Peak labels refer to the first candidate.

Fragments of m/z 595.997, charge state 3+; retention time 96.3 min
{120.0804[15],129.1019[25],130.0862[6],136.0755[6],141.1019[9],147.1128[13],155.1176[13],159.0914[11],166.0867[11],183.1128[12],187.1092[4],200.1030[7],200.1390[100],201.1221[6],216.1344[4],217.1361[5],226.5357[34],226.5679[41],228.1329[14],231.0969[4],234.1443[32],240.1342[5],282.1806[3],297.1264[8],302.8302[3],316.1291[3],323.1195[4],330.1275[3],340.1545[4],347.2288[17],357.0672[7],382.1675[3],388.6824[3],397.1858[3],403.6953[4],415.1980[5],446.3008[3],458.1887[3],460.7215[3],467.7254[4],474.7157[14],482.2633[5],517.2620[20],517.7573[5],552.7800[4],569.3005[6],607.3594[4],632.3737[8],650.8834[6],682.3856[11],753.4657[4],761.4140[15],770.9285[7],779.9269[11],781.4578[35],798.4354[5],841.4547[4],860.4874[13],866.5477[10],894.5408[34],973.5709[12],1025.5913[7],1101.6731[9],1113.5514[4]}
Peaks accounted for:
- 129.1019: y1-H2O
- 130.0862: y1-NH3
- 147.1128: y1
- 159.0914: W immonium
- 183.1128: internal IS-H2O
- 200.1030: internal AQ
- 200.1390: a2
- 201.1221: internal IS
- 216.1344: y2-H2O
- 228.1329: b2
- 234.1443: y2
- 316.1291: internal EW
- 330.1275: internal EEA
- 340.1545: b3-NH3
- 347.2288: y3
- 397.1858: internal VEW-H2O
- 415.1980: internal VEW
- 446.3008: y4
- 458.1887: internal EEAQ
- 632.3737: y5
- 650.8834: y11++
- 761.4140: y6
- 770.9285: y13-H2O++
- 779.9269: y13++
- 860.4874: y7
- 973.5709: y8
- 1101.6731: y9
Candidate: NIEEAQKLVEWVISK (confident, 99%)
Modifications: none | Monoisotopic mass: 1784.9672 Da | Organism: Fervidobacterium changbaicum | Measured neutral mass: 1784.969 Da | Order not shown by the fragments: N1-I2, A5-Q6

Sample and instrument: The sample originates from Fervidobacterium changbaicum. Sample details: strain: CBS-1; genome: CP026721. The protease used was trypsin. The mass spectrometer used for acquisition was Orbitrap Exploris 480.